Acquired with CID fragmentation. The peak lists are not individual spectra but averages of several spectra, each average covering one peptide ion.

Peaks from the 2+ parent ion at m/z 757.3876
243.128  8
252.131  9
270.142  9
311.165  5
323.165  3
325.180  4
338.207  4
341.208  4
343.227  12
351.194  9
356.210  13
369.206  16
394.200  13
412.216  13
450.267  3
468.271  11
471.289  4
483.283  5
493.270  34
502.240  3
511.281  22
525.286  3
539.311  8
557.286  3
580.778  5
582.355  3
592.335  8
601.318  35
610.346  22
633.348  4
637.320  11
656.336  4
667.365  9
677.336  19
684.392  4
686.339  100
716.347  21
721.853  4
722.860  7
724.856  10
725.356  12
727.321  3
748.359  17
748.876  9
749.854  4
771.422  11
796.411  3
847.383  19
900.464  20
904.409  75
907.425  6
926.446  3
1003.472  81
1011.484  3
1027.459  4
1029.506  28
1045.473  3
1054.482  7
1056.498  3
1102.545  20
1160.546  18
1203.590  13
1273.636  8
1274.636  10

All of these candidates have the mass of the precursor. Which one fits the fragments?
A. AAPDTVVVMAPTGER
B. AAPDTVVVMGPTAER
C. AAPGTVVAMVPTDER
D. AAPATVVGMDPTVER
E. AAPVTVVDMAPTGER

Chosen: D (AAPATVVGMDPTVER).

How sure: secure, 99%
Ions assigned: internal PAT-H2O at 252.131, internal PAT at 270.142, b4 at 311.165, internal PATV at 369.206, b5-H2O at 394.200, b5 at 412.216, internal PATVV at 468.271, a6 at 483.283, b6-H2O at 493.270, y9²⁺ at 502.240, b6 at 511.281, a7 at 582.355, b7-H2O at 592.335, y5 at 601.318, b7 at 610.346, b8 at 667.365, y13-H2O²⁺ at 677.336, y13²⁺ at 686.339, y6 at 716.347, y14²⁺ at 721.853, parent-H2O²⁺ at 748.359, parent-NH3²⁺ at 748.876, y7 at 847.383, y8 at 904.409, y9 at 1003.472, y10 at 1102.545, y11 at 1203.590, y12 at 1274.636